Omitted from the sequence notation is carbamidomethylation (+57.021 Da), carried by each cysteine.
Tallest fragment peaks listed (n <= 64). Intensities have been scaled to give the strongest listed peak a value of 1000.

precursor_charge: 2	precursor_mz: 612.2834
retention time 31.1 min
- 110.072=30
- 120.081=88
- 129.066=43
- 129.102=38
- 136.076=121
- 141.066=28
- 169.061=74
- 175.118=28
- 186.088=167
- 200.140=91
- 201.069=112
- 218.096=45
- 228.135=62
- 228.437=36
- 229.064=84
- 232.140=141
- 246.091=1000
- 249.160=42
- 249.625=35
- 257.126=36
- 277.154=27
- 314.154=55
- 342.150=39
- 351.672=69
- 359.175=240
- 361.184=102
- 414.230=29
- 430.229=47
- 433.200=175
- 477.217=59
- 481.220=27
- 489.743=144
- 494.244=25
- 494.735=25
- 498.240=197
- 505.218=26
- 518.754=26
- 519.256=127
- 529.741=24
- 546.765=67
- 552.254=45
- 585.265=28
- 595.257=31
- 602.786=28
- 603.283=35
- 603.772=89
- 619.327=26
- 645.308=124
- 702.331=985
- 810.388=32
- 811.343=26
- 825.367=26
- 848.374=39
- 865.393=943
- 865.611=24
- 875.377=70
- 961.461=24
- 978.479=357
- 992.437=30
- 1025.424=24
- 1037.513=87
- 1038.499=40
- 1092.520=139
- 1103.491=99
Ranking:
- MNLYGFHEGR | near certain, 99%
Mods: none
Bond coverage: 9 of 9
Neutral mass: 1222.552 Da
Explained peaks: y1 (175.118), y2 (232.140), y3 (361.184), y4 (498.240), y5 (645.308), y6 (702.331), y6²⁺ (351.672), y7 (865.393), y7²⁺ (433.200), y8 (978.479), y8²⁺ (489.743), y9 (1092.520), y9²⁺ (546.765), b2 (246.091), b3 (359.175), b8 (992.437), y4-NH3 (481.220), y5-H2O²⁺ (314.154), y7-NH3 (848.374), y8-NH3 (961.461), b2-NH3 (229.064), b3-NH3 (342.150), b4-NH3 (505.218), a2 (218.096), precursor-H2O²⁺ (603.283), precursor-NH3²⁺ (603.772), internal NL-CO (200.140), internal NL (228.135), internal LY-CO (249.160), internal LY (277.154), imm H (110.072), imm F (120.081), imm Y (136.076)

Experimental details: The sample is from Rattus norvegicus. Conditions of this sample: material: decellularized polycaprolactone fiber reinforced biotube. The peptides result from digestion with trypsin. Mass spectrometer: Orbitrap Fusion. Fragmentation method: HCD.